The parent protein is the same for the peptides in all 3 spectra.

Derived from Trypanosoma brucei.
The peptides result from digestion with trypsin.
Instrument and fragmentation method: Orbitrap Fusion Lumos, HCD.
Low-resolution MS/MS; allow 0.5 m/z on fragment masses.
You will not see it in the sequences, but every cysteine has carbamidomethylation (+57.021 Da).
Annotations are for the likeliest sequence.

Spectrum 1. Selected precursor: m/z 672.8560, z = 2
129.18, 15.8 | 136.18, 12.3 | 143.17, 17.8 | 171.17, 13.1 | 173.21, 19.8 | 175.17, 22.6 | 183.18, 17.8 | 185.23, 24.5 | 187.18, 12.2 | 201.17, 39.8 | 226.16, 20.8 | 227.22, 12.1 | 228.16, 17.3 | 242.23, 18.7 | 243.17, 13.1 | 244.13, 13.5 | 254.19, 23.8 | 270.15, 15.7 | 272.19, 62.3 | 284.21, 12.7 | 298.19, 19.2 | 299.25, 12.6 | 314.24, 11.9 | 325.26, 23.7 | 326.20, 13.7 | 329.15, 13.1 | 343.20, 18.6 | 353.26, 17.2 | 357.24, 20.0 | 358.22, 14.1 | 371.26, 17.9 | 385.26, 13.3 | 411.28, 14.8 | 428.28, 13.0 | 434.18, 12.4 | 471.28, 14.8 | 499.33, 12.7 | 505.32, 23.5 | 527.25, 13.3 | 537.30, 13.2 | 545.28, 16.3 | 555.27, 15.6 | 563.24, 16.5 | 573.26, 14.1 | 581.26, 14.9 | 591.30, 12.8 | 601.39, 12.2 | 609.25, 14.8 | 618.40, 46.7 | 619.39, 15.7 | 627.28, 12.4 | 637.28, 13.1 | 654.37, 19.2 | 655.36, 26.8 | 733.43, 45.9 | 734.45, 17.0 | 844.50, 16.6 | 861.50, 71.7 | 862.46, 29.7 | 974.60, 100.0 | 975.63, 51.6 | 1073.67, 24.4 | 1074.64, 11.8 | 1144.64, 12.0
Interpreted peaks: 173.21 -> a2, 175.17 -> y1, 183.18 -> b2-H2O, 201.17 -> b2, 244.13 -> a3, 254.19 -> b3-H2O, 272.19 -> b3, 343.20 -> a4, 353.26 -> b4-H2O, 371.26 -> b4, 434.18 -> y3, 505.32 -> y4, 601.39 -> y5-NH3, 618.40 -> y5, 619.39 -> y5 isotope, 733.43 -> y6, 734.45 -> y6 isotope, 844.50 -> y7-NH3, 861.50 -> y7, 862.46 -> y7 isotope, 974.60 -> y8, 975.63 -> y8 isotope, 1073.67 -> y9, 1074.64 -> y9 isotope, 1144.64 -> y10
Call: EAAVLQDLAQMR, probability 0.99

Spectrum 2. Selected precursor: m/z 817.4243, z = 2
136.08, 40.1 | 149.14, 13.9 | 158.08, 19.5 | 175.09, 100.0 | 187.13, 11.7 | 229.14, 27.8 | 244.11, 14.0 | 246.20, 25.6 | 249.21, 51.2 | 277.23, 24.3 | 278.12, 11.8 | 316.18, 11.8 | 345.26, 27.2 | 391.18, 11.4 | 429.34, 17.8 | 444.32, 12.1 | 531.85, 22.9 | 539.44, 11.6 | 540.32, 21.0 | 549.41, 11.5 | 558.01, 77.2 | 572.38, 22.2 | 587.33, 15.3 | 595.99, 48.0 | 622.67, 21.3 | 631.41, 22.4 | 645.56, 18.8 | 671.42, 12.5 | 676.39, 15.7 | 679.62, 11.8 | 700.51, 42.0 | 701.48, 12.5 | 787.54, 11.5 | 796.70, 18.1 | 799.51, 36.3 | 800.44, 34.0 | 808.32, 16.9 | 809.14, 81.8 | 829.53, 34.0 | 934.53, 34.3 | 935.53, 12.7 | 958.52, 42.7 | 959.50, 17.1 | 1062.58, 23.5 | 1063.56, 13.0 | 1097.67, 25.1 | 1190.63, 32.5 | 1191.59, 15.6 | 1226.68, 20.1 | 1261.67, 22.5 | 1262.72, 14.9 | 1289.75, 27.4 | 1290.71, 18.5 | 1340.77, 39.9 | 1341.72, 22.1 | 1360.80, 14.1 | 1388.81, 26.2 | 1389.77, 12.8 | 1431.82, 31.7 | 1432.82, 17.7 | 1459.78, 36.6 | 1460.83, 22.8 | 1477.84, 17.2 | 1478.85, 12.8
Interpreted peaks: 136.08 -> imm(Y), 158.08 -> y1-NH3, 175.09 -> y1, 229.14 -> y2-NH3, 246.20 -> y2, 249.21 -> a2, 277.23 -> b2, 345.26 -> y3, 391.18 -> b3, 444.32 -> y4, 531.85 -> b8++, 558.01 -> y9++, 572.38 -> y5, 595.99 -> b9++, 622.67 -> y10++, 645.56 -> b10++, 676.39 -> b5, 679.62 -> y11++, 700.51 -> y6, 701.48 -> y6 isotope, 787.54 -> b6-H2O, 808.32 -> precursor-H2O++, 829.53 -> y7, 934.53 -> b7, 935.53 -> b7 isotope, 958.52 -> y8, 959.50 -> y8 isotope, 1062.58 -> b8, 1063.56 -> b8 isotope, 1097.67 -> y9-NH3, 1190.63 -> b9, 1191.59 -> b9 isotope, 1226.68 -> y10-NH3, 1261.67 -> a10, 1289.75 -> b10, 1290.71 -> b10 isotope, 1340.77 -> y11-NH3, 1341.72 -> y11-NH3 isotope, 1360.80 -> a11, 1388.81 -> b11, 1389.77 -> b11 isotope, 1459.78 -> b12, 1460.83 -> b12 isotope
Call: LYNEREEQQVVAR, probability 0.99

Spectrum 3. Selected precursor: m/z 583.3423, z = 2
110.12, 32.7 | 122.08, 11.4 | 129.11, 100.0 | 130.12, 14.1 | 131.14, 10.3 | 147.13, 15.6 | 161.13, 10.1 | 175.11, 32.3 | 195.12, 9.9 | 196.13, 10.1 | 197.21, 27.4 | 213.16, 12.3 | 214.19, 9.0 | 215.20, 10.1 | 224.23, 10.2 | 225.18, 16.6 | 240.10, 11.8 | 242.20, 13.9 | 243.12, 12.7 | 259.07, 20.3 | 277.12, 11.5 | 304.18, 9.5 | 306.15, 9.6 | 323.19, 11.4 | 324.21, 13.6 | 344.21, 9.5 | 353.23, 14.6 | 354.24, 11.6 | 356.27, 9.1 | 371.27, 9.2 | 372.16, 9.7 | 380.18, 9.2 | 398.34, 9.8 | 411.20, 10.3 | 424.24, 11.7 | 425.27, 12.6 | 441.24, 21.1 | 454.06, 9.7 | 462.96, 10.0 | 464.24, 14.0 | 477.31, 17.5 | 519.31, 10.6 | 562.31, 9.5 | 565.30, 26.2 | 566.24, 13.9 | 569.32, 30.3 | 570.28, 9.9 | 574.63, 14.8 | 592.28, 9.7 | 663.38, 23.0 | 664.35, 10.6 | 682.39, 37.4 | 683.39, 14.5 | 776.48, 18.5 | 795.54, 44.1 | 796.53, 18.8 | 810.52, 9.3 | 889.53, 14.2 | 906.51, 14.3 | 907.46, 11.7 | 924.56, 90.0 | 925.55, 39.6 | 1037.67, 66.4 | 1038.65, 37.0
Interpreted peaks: 110.12 -> imm(H), 175.11 -> y1, 224.23 -> b2-H2O, 225.18 -> b2-NH3, 242.20 -> b2, 304.18 -> y2, 353.23 -> b3-H2O, 371.27 -> b3, 398.34 -> y6++, 424.24 -> y3-NH3, 441.24 -> y3, 462.96 -> y7++, 519.31 -> y8++, 569.32 -> y4, 570.28 -> y4 isotope, 574.63 -> precursor-H2O++, 682.39 -> y5, 683.39 -> y5 isotope, 795.54 -> y6, 796.53 -> y6 isotope, 906.51 -> y7-H2O, 924.56 -> y7, 925.55 -> y7 isotope, 1037.67 -> y8, 1038.65 -> y8 isotope
Call: KLELLQHER, probability 0.99

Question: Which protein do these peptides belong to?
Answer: Cilia- and flagella-associated protein 45 (Tb08.4A8.180, Q57UZ3).

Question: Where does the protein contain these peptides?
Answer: LYNEREEQQVVAR (176-188), KLELLQHER (209-217), EAAVLQDLAQMR (347-358).

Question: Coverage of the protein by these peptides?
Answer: The peptides include 34 of the 483 residues of the protein (7%).